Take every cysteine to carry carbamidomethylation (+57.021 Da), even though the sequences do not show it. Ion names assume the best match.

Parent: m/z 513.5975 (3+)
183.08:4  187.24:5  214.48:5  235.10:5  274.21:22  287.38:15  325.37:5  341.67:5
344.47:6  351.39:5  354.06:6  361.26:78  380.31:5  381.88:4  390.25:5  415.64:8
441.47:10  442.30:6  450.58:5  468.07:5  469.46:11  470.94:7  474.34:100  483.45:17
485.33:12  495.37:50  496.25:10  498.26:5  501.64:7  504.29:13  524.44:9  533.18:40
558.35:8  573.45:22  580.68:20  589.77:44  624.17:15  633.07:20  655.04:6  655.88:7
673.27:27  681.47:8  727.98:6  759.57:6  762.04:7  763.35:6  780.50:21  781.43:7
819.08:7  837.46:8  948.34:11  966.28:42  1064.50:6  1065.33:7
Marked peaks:
* 274.21 = y2+
* 287.38 = y5++
* 361.26 = y3+
* 380.31 = y7++
* 381.88 = b6-H2O++
* 474.34 = y4+
* 485.33 = y9-H2O++
* 524.44 = b9-H2O++
* 533.18 = b9++
* 558.35 = y10++
* 573.45 = y5+
* 589.77 = b10++
* 681.47 = b5+
* 759.57 = y7+
* 763.35 = b6-NH3+
* 780.50 = b6+
* 781.43 = b6+ iso1
* 837.46 = b7+
* 966.28 = b8+
Match: EFFQEVGEVISVR, probability 99%
Modifications: none
Formula: C70H107N17O22
Theoretical neutral mass: 1537.7777 Da
Backbone bonds with an ion: 8 of 12
Neutral mass: 1537.771 Da

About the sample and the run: The sample was sourced from Oryza sativa. Sample conditions: material: undifferentiated cultured cells; extract: tryptic digest; fraction: IEF fraction 1. Proteins were subjected to digestion with trypsin. Acquisition instrument: LTQ Orbitrap. Fragment masses are of low resolution, good to about 0.5 m/z.